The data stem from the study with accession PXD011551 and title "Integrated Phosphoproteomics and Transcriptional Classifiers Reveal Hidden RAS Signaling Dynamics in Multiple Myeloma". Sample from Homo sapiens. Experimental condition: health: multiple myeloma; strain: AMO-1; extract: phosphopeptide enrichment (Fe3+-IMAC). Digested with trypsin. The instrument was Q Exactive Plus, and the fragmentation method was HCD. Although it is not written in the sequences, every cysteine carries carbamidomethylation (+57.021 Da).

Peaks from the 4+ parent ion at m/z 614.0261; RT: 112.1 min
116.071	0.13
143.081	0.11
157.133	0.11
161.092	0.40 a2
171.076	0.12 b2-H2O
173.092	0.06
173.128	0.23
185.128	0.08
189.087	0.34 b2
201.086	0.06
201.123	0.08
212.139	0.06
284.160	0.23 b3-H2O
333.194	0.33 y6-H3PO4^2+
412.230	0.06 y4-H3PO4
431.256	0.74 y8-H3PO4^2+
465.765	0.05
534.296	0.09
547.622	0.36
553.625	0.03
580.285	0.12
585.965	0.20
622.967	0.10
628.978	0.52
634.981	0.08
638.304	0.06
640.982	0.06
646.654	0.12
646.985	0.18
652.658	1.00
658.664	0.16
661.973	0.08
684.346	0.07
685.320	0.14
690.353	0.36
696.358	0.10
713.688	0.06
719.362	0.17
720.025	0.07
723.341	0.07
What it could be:
- TSLAEDSCLGRHS[Phospho]PVPRPAS[Phospho]R - 40%
- TSLAEDS[Phospho]CLGRHSPVPRPAS[Phospho]R - 15%
- none of these - 45%
The doubt is over which residue is modified.
Precursor neutral mass: 2452.075 Da